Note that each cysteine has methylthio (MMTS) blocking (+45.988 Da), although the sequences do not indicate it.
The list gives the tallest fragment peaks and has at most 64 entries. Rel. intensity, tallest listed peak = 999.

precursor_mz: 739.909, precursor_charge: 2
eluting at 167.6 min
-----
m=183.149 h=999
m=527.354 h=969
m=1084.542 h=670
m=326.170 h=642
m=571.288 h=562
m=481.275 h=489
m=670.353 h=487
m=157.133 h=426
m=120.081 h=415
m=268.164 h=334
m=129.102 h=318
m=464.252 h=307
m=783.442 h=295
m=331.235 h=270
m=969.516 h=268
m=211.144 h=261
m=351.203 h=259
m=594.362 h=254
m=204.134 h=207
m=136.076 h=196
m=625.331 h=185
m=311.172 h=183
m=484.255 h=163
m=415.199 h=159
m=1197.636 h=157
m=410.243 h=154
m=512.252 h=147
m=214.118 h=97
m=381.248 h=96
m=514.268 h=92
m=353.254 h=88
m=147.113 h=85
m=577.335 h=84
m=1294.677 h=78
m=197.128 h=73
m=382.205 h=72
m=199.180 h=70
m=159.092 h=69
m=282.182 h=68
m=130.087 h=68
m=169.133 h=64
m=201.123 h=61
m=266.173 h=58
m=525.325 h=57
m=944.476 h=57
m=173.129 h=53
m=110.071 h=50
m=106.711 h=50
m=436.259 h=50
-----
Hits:
- ALPIDWLVGYFGK, 0.99
Mods: none | Calculated monoisotopic mass: 1477.7969 Da | Intensity explained: 52% | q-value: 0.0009 | Source protein: Clathrin heavy chain (CHC1, P22137) | Measured neutral mass: 1477.803 Da | Peptide ends: one end was not made by the enzyme
Fragment matches:
-----
m=183.149 h=999 unassigned
m=527.354 h=969 unassigned
m=1084.542 h=670 y9
m=326.170 h=642 int PID
m=571.288 h=562 y5
m=481.275 h=489 unassigned
m=670.353 h=487 y6
m=157.133 h=426 a2
m=120.081 h=415 F immonium
m=268.164 h=334 unassigned
m=129.102 h=318 y1-H2O
m=464.252 h=307 unassigned
m=783.442 h=295 y7
m=331.235 h=270 unassigned
m=969.516 h=268 y8
m=211.144 h=261 unassigned
m=351.203 h=259 y3
m=594.362 h=254 unassigned
m=204.134 h=207 y2
m=136.076 h=196 Y immonium
m=625.331 h=185 int PIDWL
m=311.172 h=183 unassigned
m=484.255 h=163 unassigned
m=415.199 h=159 int IDW
m=1197.636 h=157 y10
m=410.243 h=154 unassigned
m=512.252 h=147 int PIDW
m=214.118 h=97 unassigned
m=381.248 h=96 unassigned
m=514.268 h=92 y4
m=353.254 h=88 unassigned
m=147.113 h=85 y1
m=577.335 h=84 unassigned
m=1294.677 h=78 y11
m=197.128 h=73 unassigned
m=382.205 h=72 unassigned
m=199.180 h=70 unassigned
m=159.092 h=69 W immonium
m=282.182 h=68 b3
m=130.087 h=68 y1-NH3
m=169.133 h=64 unassigned
m=201.123 h=61 unassigned
m=266.173 h=58 unassigned
m=525.325 h=57 unassigned
m=944.476 h=57 unassigned
m=173.129 h=53 unassigned
m=110.071 h=50 unassigned
m=106.711 h=50 unassigned
m=436.259 h=50 unassigned
-----

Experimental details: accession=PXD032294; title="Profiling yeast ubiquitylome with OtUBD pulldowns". The sample analysed here came from Saccharomyces cerevisiae. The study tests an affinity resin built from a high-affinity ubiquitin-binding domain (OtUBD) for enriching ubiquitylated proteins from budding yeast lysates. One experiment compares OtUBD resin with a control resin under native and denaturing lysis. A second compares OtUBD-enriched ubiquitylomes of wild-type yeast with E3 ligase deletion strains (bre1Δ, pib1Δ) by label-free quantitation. Recorded for this sample: material: whole cell lysate, affinity pulldown eluate; medium: YPD; time: mid-exponential phase. Protease for the digest: trypsin. Acquisition instrument: Q Exactive.